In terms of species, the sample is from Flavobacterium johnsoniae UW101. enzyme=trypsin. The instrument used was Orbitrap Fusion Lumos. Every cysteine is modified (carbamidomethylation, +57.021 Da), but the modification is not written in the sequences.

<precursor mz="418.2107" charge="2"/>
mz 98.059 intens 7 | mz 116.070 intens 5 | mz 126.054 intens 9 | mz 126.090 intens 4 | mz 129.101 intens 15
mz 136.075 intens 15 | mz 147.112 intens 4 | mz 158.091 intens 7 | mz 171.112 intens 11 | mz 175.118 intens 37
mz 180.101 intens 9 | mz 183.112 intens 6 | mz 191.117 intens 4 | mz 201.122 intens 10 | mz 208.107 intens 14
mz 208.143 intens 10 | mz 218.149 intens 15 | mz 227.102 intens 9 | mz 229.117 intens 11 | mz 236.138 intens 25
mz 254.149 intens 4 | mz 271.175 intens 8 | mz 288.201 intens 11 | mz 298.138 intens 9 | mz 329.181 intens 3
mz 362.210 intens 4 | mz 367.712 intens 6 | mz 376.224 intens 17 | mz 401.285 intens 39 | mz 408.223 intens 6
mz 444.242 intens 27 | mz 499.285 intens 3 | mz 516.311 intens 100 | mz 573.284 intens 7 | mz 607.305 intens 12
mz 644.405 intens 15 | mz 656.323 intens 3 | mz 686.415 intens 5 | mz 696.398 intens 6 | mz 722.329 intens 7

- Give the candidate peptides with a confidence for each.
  {"LDYPEAK": "98%"}

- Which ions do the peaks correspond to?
  y1-H2O at 129.101; imm(Y) at 136.075; y1 at 147.112; a2 at 201.122; y2 at 218.149; b2 at 229.117; PEA internal at 298.138; y3-H2O at 329.181; y4 at 444.242; y5 at 607.305; y6 at 722.329

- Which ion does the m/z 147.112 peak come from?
  m/z 147.112, ion y1, the last residue (K), charge 1+.

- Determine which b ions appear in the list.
  b2.